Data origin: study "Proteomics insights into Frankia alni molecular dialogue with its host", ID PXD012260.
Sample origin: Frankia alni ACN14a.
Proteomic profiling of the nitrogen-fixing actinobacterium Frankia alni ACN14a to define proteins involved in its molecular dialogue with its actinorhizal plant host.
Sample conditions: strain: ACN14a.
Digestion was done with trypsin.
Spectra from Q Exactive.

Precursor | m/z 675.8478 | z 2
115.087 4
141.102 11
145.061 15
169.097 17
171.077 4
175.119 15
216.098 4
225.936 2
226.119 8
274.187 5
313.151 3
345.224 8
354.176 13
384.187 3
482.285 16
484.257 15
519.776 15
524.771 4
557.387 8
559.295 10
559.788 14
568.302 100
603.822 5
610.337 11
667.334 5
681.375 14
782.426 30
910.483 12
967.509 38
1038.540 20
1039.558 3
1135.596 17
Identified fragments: 141.10: internal AP-CO, 145.06: b2, 169.10: internal AP, 175.12: y1, 216.10: b3, 226.12: internal GAP, 274.19: y2, 313.15: b4, 345.22: y3, 354.18: internal PAGQ, 384.19: b5, 482.29: y4, 484.26: y9++, 519.78: y10++, 559.30: y11-H2O++, 559.79: y11-NH3++, 568.30: y11++, 603.82: y12++, 610.34: y5, 667.33: parent-NH3++, 681.38: y6, 782.43: y7, 910.48: y8, 967.51: y9, 1038.54: y10, 1135.60: y11
Suggested sequence: SGAPAGQTAQHAVR (secure)
Modified residues: none | Formula: C55H91N21O19 | Calculated mass: 1349.6800 Da | Mass error: +0.8 ppm | Intensity explained: 94% | Backbone bonds with an ion: 12 of 13 | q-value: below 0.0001 | Source protein: FAD-dependent dehydrogenase putative signal peptide (FRAAL4295, Q0RHT6) | Organism: Frankia alni